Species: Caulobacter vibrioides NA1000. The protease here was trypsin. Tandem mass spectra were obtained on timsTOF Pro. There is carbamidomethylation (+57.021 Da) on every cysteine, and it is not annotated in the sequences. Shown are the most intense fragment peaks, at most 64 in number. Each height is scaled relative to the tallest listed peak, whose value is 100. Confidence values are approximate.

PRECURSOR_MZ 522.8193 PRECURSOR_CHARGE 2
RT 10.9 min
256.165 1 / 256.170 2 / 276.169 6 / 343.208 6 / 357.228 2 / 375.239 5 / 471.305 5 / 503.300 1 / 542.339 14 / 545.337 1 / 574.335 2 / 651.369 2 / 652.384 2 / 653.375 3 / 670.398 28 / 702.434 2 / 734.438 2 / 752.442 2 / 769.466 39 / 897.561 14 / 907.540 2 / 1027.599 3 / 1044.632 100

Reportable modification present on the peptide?
No modifications to list.

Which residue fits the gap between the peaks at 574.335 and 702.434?
The gap equals 128.099 and corresponds to lysine (K), which has a residue mass of 128.095.

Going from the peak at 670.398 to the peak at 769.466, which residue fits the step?
Delta = 99.068; match: valine (V) (residue mass 99.068).

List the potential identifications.
FKVQAKPAR
ID confidence: very strong

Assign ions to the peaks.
{"276.169": "b2", "343.208": "y3", "357.228": "b3-H2O", "375.239": "b3", "471.305": "y4", "503.300": "b4", "542.339": "y5", "574.335": "b5", "653.375": "y6-NH3", "670.398": "y6", "702.434": "b6", "752.442": "y7-NH3", "769.466": "y7", "897.561": "y8", "1044.632": "precursor"}

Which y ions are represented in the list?
y3, y4, y5, y6, y7 and y8.

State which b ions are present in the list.
b2, b3, b4, b5 and b6.